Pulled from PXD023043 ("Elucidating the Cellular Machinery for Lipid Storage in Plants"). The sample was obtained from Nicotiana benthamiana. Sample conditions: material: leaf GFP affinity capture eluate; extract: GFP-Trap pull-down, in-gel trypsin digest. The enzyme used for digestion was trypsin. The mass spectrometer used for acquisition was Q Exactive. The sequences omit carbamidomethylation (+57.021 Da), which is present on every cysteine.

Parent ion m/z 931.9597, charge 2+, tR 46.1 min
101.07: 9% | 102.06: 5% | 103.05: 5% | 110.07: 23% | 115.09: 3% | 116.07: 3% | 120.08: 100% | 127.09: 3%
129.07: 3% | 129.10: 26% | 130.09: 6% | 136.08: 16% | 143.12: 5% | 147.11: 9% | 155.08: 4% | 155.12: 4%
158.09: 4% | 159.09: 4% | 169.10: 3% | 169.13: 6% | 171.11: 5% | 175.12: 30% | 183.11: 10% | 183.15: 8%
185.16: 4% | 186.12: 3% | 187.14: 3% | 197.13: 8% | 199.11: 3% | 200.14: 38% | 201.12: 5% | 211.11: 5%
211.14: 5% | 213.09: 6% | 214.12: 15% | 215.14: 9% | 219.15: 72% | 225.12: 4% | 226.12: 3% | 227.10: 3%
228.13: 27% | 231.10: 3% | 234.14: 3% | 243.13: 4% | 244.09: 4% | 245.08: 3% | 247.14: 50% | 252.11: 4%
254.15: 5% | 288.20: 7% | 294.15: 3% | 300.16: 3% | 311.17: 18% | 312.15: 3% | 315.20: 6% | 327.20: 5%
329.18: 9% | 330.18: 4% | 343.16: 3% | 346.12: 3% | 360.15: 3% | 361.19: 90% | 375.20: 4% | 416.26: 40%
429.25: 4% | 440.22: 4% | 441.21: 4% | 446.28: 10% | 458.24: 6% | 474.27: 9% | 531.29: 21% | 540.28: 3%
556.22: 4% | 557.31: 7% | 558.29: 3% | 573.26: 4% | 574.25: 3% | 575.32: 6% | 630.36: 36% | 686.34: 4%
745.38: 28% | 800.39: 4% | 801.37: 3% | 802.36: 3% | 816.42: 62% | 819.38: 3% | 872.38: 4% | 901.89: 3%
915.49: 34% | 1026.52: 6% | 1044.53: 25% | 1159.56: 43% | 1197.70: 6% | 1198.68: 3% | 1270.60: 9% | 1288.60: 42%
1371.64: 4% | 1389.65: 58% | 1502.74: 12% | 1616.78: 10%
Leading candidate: FVNLTEDEVADVDQLR (near certain, 99%)
Formula: C80H127N21O30 | Calculated mass: 1861.9058 Da | Backbone bonds with an ion: 14 of 15 | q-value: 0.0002 | Observed mass: 1861.905 Da
Interpreted peaks:
m/z 101.07: immonium Q
m/z 102.06: immonium E
m/z 120.08: immonium F
m/z 143.12: VA-28 internal
m/z 158.09: y1-17
m/z 171.11: VA internal
m/z 175.12: y1
m/z 186.12: VN-28 internal
m/z 187.14: LT-28 internal
m/z 197.13: LT-18 internal
m/z 200.14: NL-28 internal
m/z 213.09: TE-18 internal
m/z 214.12: VN internal
m/z 215.14: LT internal
m/z 219.15: a2
m/z 228.13: NL internal
m/z 231.10: TE internal
m/z 244.09: DQ internal
m/z 245.08: ED internal
m/z 247.14: b2
m/z 288.20: y2
m/z 300.16: EVA internal
m/z 311.17: NLT-18 internal
m/z 327.20: VNL internal
m/z 329.18: NLT internal
m/z 343.16: VDQ internal
m/z 346.12: TED internal
m/z 361.19: b3
m/z 416.26: y3
m/z 446.28: a4
m/z 474.27: b4
m/z 531.29: y4
m/z 557.31: b5-18
m/z 558.29: b5-17
m/z 575.32: b5
m/z 630.36: y5
m/z 745.38: y6
m/z 800.39: y14-17^2
m/z 801.37: b7-18
m/z 802.36: b7-17
m/z 816.42: y7
m/z 819.38: b7
m/z 915.49: y8
m/z 1026.52: y9-18
m/z 1044.53: y9
m/z 1159.56: y10
m/z 1270.60: y11-18
m/z 1288.60: y11
m/z 1371.64: y12-18
m/z 1389.65: y12
m/z 1502.74: y13
m/z 1616.78: y14